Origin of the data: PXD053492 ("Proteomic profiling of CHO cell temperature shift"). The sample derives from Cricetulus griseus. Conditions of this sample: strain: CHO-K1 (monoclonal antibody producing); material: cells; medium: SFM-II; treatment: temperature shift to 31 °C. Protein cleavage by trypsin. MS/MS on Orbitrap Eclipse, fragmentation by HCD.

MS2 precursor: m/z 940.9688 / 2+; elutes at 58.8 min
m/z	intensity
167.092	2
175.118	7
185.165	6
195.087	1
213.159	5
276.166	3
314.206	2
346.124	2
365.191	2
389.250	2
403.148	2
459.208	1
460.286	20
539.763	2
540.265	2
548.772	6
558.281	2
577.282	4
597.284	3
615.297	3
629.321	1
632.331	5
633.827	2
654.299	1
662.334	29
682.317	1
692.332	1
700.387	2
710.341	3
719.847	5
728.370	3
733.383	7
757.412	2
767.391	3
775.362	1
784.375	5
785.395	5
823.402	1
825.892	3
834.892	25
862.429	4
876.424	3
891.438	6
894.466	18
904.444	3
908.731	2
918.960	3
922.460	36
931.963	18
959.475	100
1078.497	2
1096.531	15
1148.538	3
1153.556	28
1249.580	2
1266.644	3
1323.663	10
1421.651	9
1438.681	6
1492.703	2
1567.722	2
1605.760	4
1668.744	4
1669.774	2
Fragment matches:
m/z 167.092: internal-GH-28
m/z 175.118: y1
m/z 185.165: a2
m/z 195.087: internal-GH
m/z 213.159: b2
m/z 276.166: y2
m/z 314.206: b3
m/z 346.124: internal-TED
m/z 365.191: internal-GLGH
m/z 389.250: y3
m/z 459.208: internal-LTED
m/z 460.286: y4
m/z 539.763: y10-18^2+
m/z 540.265: b5-18
m/z 548.772: y10^2+
m/z 558.281: b5
m/z 577.282: y11^2+
m/z 597.284: b6-18
m/z 615.297: b6
m/z 632.331: y6
m/z 633.827: y12^2+
m/z 662.334: y13^2+
m/z 719.847: y14^2+
m/z 733.383: y7
m/z 757.412: a8
m/z 767.391: b8-18
m/z 775.362: y15-18^2+
m/z 784.375: y15^2+
m/z 785.395: b8
m/z 825.892: y16-18^2+
m/z 834.892: y16^2+
m/z 862.429: y8
m/z 891.438: y17^2+
m/z 894.466: a9
m/z 904.444: b9-18
m/z 922.460: b9
m/z 931.963: precursor-18^2+
m/z 959.475: y9
m/z 1096.531: y10
m/z 1153.556: y11
m/z 1266.644: y12
m/z 1323.663: y13
m/z 1421.651: b14
m/z 1438.681: y14
m/z 1492.703: b15
m/z 1567.722: y15
m/z 1605.760: b16
What it could be:
1. VLTEDGLGHPETGDAITR, probability 99%
Modified residues: none | Monoisotopic mass: 1879.9276 Da | Mass error: -2.4 ppm | Explained intensity: 92% | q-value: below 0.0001 | Precursor neutral mass: 1879.923 Da | Residues whose order the peaks leave open: G13-D14